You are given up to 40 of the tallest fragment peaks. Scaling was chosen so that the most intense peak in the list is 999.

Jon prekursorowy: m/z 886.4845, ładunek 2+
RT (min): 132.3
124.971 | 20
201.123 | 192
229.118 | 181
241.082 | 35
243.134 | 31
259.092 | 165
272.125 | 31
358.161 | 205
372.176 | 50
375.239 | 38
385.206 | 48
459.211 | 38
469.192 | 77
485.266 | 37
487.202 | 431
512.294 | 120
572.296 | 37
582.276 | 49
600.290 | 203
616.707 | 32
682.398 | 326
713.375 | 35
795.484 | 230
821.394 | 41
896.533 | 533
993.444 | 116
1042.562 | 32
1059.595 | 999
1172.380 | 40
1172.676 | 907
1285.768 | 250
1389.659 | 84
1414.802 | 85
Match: DLEEILYTLGLHLSR - near certain
Mods: none
Molecular formula: C80H130N20O25
Precursor error: +1.6 ppm
Explained intensity: 92%
Protein: Cell division cycle and apoptosis regulator protein 1 (CCAR1, Q8IX12)
Species: Homo sapiens
Order taken from the database: D1-L2, G10-L11, L13-R15
Matched peaks:
201.123 → a2
229.118 → b2
241.082 → int(EE-H2O)
243.134 → int(LE)
259.092 → int(EE)
358.161 → b3
372.176 → int(LEE)
375.239 → y3
459.211 → a4
469.192 → b4-H2O
487.202 → b4
512.294 → y4
572.296 → a5
582.276 → b5-H2O
600.290 → b5
682.398 → y6
713.375 → b6
795.484 → y7
896.533 → y8
1042.562 → y9-NH3
1059.595 → y9
1172.676 → y10
1285.768 → y11
1414.802 → y12

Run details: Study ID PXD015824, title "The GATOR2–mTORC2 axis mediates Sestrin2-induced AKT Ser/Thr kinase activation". Sample organism: Homo sapiens. The study asks how Sestrin2 activates AKT in liver cells and whether it acts through GATOR2 and mTORC2. HepG2 cells were transduced with adenovirus expressing GFP (control) or Flag-Sestrin2, and Flag immunoprecipitates were analysed by LC-MS/MS to identify Sestrin2 interaction partners. Sample details: strain: HepG2; material: cell lysate; extract: anti-Flag pull-down; time: 24 h after adenovirus. The digesting enzyme was trypsin. Instrument: Orbitrap Fusion; fragmentation: HCD.